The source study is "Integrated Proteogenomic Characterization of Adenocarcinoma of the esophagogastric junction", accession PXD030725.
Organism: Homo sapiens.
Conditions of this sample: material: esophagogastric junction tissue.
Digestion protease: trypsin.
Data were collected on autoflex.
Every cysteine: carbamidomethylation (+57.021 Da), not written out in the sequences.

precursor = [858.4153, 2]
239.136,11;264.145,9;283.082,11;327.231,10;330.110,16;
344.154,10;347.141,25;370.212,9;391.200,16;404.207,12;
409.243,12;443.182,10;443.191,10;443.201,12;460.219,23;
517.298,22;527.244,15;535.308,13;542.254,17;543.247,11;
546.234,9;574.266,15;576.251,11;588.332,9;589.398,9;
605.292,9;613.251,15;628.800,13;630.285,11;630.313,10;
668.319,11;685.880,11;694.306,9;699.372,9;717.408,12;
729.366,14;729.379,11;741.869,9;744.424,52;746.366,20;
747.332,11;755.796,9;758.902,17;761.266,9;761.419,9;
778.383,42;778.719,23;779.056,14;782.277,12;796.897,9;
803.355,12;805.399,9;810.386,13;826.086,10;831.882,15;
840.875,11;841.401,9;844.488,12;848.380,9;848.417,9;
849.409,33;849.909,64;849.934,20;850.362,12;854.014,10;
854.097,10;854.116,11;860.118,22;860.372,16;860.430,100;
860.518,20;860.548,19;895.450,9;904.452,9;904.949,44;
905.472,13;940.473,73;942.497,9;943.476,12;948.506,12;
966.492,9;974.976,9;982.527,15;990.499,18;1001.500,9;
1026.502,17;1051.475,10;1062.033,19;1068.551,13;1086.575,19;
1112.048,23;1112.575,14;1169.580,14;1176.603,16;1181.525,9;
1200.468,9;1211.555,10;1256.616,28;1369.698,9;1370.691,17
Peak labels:
535.308 y5
940.473 y8 +NQY
1169.580 y10 +TQ
1256.616 y11 +S
628.800 y11^2
1369.698 y12 +I
347.141 b3 +QSM
460.219 b4 +I
1181.525 b10
517.298 y5-H2O
741.869 y13-H2O^2
330.110 b3-NH3
443.191 b4-NH3
630.285 b6-H2O
849.409 parent-H2O^2
849.909 parent-NH3^2
344.154 int TQN
Peptide call: QSMISTQNQYSTLSK
Estimated confidence: 80%
Not ruled out: something unlisted (20%)